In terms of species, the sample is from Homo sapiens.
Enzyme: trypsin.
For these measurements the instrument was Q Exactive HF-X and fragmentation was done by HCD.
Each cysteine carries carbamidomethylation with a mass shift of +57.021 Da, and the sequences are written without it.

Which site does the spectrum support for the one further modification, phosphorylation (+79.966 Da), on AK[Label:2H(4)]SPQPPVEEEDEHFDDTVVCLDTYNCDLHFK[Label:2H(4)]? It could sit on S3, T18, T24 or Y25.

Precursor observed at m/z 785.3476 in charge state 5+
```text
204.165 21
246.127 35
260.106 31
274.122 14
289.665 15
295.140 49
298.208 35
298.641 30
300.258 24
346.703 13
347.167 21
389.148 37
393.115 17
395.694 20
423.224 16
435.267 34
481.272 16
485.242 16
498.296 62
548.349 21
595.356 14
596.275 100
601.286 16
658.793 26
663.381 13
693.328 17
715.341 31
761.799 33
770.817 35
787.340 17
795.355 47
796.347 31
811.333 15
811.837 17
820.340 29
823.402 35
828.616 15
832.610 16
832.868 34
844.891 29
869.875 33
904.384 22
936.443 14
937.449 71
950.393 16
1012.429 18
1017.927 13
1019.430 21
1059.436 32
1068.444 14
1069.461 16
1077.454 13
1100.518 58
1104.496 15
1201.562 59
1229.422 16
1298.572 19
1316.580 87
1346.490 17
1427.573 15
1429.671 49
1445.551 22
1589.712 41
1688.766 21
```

site: S3 | peptide: AK[Label:2H(4)]S[Phospho]PQPPVEEEDEHFDDTVVCLDTYNCDLHFK[Label:2H(4)]. Looking at b5^2 at 298.641, b6^2 at 347.167 and b5 at 596.275, the match is with S3, not with T18. Ion evidence (b5 at 596.275, y9 at 1201.562 and y10 at 1316.580) fits S3, not T24. Compatible with b5 at 596.275, y9 at 1201.562 and y10 at 1316.580: S3. Not compatible: Y25.

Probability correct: 99%
Labelled peaks: {"b2": 204.17, "CL-28 internal": 246.13, "VC internal": 260.11, "CL internal": 274.12, "y2": 298.21, "b5^2": 298.64, "b7-98^2": 346.70, "b6^2": 347.17, "CLD internal": 389.15, "S[Phospho]PQ internal": 393.12, "b7^2": 395.69, "PPVE internal": 423.22, "y3": 435.27, "b5-98": 498.30, "y4": 548.35, "b6-98": 595.36, "b5": 596.28, "y9^2": 601.29, "y10^2": 658.79, "y5": 663.38, "b6": 693.33, "y11^2": 715.34, "y12^2": 795.36, "y6": 823.40, "y13^2": 844.89, "y15-17^2": 936.44, "y7": 937.45, "b17^2": 1017.93, "b18-18^2": 1059.44, "b18^2": 1068.44, "y8": 1100.52, "y9": 1201.56, "y10-18": 1298.57, "y10": 1316.58, "y11": 1429.67, "y12": 1589.71, "y13": 1688.77}